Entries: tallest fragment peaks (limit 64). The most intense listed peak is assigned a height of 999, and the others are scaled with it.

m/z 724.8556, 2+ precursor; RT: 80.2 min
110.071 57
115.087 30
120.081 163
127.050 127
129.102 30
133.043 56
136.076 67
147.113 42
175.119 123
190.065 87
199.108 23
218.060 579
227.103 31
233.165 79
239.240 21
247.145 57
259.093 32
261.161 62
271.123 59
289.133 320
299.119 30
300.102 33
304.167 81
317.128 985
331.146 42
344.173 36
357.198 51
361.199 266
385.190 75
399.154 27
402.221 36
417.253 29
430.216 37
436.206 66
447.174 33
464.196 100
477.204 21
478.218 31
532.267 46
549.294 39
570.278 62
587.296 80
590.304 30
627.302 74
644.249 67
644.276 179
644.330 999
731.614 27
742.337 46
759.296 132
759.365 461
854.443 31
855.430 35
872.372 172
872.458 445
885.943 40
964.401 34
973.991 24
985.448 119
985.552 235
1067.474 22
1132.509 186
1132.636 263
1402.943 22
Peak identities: 120.081 is immonium F, 133.043 is a(1)+, 175.119 is y(1)+, 190.065 is a(2)+, 218.060 is b(2)+, 289.133 is a(3)+, 299.119 is b(3)-H2O+, 304.167 is internal GVF, 317.128 is b(3)+, 344.173 is y(2)-NH3+, 361.199 is y(2)+, 399.154 is internal N(+0.98)GPE, 417.253 is internal GVFL, 464.196 is b(4)+, 587.296 is y(4)+
Likeliest peptide: C(+57.02)GVFLLN(+0.98)GPEWR, probability 99%
Modifications: carbamidomethylation on C1 and deamidation on N7
Calculated mass: 1447.6918 Da
Observed mass: 1447.697 Da

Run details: Source organism: Homo sapiens. Sample conditions: clinical group: histologically normal; time: adult; material: adrenal gland; extract: SDS-PAGE gel protein fractionation; method: gel fractionation, LTQ Orbitrap Elite; fraction: 14. Protease: trypsin. Acquired with HCD fragmentation.